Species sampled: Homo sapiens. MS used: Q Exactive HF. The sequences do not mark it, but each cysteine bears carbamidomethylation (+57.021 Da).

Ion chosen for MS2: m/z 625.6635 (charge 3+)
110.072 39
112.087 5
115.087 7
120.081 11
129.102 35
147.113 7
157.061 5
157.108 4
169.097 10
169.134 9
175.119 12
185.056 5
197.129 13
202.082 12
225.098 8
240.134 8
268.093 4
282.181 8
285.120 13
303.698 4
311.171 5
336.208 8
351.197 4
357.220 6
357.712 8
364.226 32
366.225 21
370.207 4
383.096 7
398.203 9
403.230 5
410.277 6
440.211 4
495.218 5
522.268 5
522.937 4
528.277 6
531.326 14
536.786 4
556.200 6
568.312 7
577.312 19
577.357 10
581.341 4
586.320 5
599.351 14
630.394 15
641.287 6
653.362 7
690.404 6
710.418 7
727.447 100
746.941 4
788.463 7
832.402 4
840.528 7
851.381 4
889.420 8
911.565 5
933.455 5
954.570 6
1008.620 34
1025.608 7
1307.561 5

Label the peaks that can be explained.
immonium R-NH3	112.087
y1-H2O	129.102
y1	147.113
internal-PA	169.097
internal-PV-CO	169.134
b2-NH3	185.056
internal-PV	197.129
b2	202.082
internal-PAL	282.181
b3-H3PO4	285.120
y6²⁺	364.226
b3	383.096
b4-H3PO4	398.203
internal-KPAL	410.277
y4	531.326
internal-PVIRD	581.341
y5	630.394
b6-H3PO4	641.287
y12²⁺	690.404
y6-NH3	710.418
y6	727.447
y13²⁺	746.941
y14-H3PO4²⁺	788.463
y7	840.528
y8	911.565
y9	1008.620

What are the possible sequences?
1. SNT[Phospho]LNEKPALPVIRDK 0.99

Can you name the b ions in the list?
b2 and b3.

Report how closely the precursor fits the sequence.
Theory gives m/z 625.6627; the error is then +1.3 ppm.

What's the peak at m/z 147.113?
The peak at m/z 147.113 is y1: the last residue (K), charge 1+.